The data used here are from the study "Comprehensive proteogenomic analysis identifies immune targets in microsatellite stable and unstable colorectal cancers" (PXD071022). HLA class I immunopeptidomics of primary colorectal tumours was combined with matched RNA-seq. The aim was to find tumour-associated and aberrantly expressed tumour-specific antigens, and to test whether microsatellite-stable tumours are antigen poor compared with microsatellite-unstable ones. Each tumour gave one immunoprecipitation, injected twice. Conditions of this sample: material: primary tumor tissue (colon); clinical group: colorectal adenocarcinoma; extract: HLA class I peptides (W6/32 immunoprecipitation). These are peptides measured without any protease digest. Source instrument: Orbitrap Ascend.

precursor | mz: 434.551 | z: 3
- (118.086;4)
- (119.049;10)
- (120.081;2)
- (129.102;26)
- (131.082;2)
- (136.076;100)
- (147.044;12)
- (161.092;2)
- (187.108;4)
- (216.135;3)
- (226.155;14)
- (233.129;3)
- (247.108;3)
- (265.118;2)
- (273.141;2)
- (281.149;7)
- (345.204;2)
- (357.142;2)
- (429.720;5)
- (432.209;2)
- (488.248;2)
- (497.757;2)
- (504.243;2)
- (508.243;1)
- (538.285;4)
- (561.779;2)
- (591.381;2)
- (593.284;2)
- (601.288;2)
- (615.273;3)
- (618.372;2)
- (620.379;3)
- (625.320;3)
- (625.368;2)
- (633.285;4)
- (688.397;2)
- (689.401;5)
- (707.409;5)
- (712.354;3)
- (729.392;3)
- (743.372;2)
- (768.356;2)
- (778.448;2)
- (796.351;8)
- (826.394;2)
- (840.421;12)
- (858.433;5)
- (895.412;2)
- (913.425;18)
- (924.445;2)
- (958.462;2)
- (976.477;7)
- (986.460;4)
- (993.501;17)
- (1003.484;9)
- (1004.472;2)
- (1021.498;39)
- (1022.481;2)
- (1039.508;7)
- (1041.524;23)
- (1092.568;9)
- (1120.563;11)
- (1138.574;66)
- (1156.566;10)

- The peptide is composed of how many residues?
  Its length is 11 residues.

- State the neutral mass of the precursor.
  1300.631 Da [(m/z − 1.00728) × 3].

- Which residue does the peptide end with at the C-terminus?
  Valine, V.

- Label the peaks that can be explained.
  y1+ +V 118.086 | y2+ +Y 281.149 | y4+ +KE 538.285 | y5+ +S 625.320 | y6+ +S 712.354 | y7+ +N 826.394 | y8+ +S 913.425 | y9+ +K 1041.524 | y10+ +P 1138.574 | b9+ 1021.498 | y8-H2O+ 895.412 | y10-H2O+ 1120.563 | b9-H2O+ 1003.484 | b9-NH3+ 1004.472 | a2+ 233.129 | a9+ 993.501 | int. KS 216.135 | int. PK 226.155 | int. SSKE 432.209 | int. SKEY 508.243 | immonium Y 136.076

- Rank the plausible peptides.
    YPKSNSSKEYV (very high)